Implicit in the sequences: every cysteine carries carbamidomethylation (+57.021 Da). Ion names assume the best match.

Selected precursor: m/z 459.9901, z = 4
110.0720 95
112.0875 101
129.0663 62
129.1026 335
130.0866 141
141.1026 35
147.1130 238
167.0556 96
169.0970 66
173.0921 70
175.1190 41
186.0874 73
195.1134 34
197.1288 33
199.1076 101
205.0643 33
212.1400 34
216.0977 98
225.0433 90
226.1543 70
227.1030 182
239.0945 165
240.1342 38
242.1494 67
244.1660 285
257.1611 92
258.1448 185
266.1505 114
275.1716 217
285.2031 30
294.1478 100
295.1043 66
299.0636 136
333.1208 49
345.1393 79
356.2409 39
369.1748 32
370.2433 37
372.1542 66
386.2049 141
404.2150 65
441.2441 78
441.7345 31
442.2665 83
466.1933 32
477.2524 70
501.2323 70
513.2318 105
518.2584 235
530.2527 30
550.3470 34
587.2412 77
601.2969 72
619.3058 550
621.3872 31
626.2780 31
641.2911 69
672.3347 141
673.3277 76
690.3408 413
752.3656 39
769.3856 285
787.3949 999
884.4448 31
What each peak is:
y1 +K	147.11
y2 +Q	275.17
y3 +E	404.22
y4 +N	518.26
y5 +T	619.31
y6 +A	690.34
y7 +P	787.39
y8 +P	884.44
b2 +RK	285.20
b5 +PPA	550.35
b8^2 +M(ox)GQ	441.73
b9^2 +A	477.25
y1-H2O	129.10
y1-NH3	130.09
y2-H2O	257.16
y2-NH3	258.14
y3-H2O	386.20
y4-NH3	501.23
y5-H2O	601.30
y6-H2O	672.33
y7-H2O	769.39
internal PA-CO	141.10
internal PA	169.10
internal AT	173.09
internal GQ	186.09
internal PP	195.11
internal M(ox)G	205.06
internal TN	216.10
internal KP	226.15
internal PPA	266.15
internal M(ox)GQ	333.12
internal TNE	345.14
internal NEQ	372.15
internal PATNE	513.23
internal PATNEQ	641.29
Imm-R-NH3	112.09
Peptide call: RKPPAM(ox)GQAPPATNEQK
How sure: 0.99
Alternative assignments: n/a
Modifications: oxidation on M6; Mass error: +0.0 ppm; Source protein: Serine/threonine-protein kinase tousled-like 2 (TLK2, Q86UE8)

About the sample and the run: Source organism: Homo sapiens. Sample details: strain: HEK293T; material: cells; method: Q Exactive, data-dependent MS/MS. Enzyme used for proteolysis: trypsin. Fragmentation was carried out by HCD.